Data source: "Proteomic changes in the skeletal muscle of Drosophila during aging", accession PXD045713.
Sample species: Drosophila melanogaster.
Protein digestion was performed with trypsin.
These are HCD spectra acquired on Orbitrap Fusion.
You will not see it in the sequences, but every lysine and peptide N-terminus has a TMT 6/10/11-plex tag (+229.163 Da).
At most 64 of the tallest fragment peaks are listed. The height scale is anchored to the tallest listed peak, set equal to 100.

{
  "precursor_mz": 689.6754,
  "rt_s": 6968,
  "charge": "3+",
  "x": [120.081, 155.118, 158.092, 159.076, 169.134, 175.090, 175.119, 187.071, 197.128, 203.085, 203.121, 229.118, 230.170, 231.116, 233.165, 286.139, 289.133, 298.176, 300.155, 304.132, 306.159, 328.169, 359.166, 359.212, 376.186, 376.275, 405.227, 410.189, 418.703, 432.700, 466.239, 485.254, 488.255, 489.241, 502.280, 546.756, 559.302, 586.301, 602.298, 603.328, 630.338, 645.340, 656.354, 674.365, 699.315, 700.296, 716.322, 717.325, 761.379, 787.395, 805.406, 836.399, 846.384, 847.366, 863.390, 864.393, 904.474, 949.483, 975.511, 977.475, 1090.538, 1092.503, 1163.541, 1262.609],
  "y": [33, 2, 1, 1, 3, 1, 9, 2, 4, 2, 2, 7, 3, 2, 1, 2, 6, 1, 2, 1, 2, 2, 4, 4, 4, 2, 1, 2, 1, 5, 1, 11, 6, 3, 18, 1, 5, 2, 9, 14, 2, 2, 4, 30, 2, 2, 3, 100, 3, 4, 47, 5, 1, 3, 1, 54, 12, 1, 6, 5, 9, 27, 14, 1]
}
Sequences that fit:
- EENDFLDAVMATPVMR (confident, 99%)
Intensity explained: 93%
Cleavages seen: 15 of 15
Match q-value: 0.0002
Protein: Endoribonuclease Arlr (Arlr, Q9VZ49)
Protein positions: 413-428
Species: Drosophila melanogaster
Stretches of unproven order: none
Labelled peaks:
y1: 175.119
y2: 306.159
y3: 405.227
y4: 502.280
y5: 603.328
y6: 674.365
y7: 805.406
y8: 904.474
y9: 975.511
y10: 1090.538
y13³⁺: 489.241
b1: 359.212
b2: 488.255
b3: 602.298
b4: 717.325
b5: 864.393
b6: 977.475
b7: 1092.503
b8: 1163.541
b9: 1262.609
y1-NH3: 158.092
y2-NH3: 289.133
y4-NH3: 485.254
y5-NH3: 586.301
y6-H2O: 656.354
y7-H2O: 787.395
b4-H2O: 699.315
b4-NH3: 700.296
b5-H2O: 846.384
b5-NH3: 847.366
a5: 836.399
a6: 949.483
internal DA-CO: 159.076
internal PV-CO: 169.134
internal MA-CO: 175.090
internal DA: 187.071
internal PV: 197.128
internal MA: 203.085
internal VM-CO: 203.121
internal LD: 229.118
internal VM: 231.116
internal DAV: 286.139
internal TPV: 298.176
internal LDA: 300.155
internal MAT: 304.132
internal PVM: 328.169
internal DFL: 376.186
imm(F): 120.081
whole tag: 230.170